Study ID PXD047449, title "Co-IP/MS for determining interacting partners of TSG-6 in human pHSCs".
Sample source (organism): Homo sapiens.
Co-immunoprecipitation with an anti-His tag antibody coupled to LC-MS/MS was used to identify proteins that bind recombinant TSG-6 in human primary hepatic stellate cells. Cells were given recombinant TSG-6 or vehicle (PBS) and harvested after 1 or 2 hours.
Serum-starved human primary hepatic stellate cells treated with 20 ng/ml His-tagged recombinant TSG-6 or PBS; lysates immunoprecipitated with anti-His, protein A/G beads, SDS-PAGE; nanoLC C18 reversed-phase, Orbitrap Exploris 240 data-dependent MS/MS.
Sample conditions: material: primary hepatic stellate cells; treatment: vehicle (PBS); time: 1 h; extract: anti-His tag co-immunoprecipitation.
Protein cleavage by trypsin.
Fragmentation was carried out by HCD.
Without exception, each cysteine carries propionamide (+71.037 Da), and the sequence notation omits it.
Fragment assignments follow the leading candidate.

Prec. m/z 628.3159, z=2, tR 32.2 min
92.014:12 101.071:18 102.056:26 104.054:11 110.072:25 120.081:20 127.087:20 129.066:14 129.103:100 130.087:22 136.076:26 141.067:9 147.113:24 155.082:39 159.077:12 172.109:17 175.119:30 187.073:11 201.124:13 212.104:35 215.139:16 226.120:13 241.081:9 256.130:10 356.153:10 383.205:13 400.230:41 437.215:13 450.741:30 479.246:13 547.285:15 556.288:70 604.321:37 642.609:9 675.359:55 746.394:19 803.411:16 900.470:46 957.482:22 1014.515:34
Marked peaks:
- y1 +R, 175.119
- y4 +PGA, 400.230
- y6 +GF, 604.321
- y7 +A, 675.359
- y8 +A, 746.394
- y9 +G, 803.411
- y10 +P, 900.470
- y10 2+, 450.741
- y11 +G, 957.482
- y11 2+, 479.246
- y12 +G, 1014.515
- y13 2+ +P, 556.288
- b5, 356.153
- y4-NH3, 383.205
- internal GA-CO, 101.071
- internal PG-CO, 127.087
- internal GA, 129.066
- internal PG, 155.082
- internal PGG, 212.104
- internal PGA, 226.120
- internal PGGPGA, 437.215
- immonium F, 120.081
Proposed peptide: GSPGGPGAAGFPGAR
Match confidence: 0.99
Mods: none
Molecular formula: C54H82N18O17
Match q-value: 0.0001
Species: Homo sapiens